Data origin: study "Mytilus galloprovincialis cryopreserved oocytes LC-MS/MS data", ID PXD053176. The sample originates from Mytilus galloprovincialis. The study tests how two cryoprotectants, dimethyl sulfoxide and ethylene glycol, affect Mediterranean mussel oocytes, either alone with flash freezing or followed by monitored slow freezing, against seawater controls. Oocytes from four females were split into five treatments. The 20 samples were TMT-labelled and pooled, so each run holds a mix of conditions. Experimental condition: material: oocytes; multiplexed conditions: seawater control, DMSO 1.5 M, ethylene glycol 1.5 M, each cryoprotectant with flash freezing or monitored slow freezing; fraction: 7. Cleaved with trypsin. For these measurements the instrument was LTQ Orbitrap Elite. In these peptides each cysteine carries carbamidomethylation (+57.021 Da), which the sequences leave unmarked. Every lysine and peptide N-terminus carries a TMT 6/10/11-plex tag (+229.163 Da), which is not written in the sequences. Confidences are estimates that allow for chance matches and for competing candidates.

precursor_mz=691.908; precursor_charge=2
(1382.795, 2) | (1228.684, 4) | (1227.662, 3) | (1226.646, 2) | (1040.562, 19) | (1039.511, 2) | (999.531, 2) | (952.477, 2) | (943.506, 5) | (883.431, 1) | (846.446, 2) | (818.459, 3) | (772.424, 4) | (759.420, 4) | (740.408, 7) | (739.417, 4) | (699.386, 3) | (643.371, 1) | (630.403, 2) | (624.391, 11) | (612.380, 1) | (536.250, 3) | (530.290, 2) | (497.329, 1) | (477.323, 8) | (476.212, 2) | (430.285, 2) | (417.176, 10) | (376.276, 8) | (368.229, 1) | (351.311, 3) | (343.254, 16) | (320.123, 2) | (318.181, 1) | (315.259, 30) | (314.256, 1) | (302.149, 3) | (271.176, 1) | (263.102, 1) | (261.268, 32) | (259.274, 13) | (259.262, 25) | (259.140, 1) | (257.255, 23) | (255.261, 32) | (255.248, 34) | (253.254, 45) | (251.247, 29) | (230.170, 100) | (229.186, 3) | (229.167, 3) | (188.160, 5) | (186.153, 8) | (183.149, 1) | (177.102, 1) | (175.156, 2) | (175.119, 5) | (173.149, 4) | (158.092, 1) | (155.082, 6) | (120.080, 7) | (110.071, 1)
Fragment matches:
376.28	y1
477.32	y2
624.39	y3
739.42	y4
943.51	y6
1040.56	y7
343.25	b1
497.33	b3
759.42	b5
315.26	a1
302.15	int PGF
320.12	int GFD
417.18	int PGFD
120.08	immonium F
230.17	whole tag
Proposed peptides:
#1 LPGFDFTK: very strong
Chemical formula: C61[13C]8H105N11[15N]2O16
Explained intensity: 41%
Bond coverage: 7 of 7
Measured neutral mass: 1381.801 Da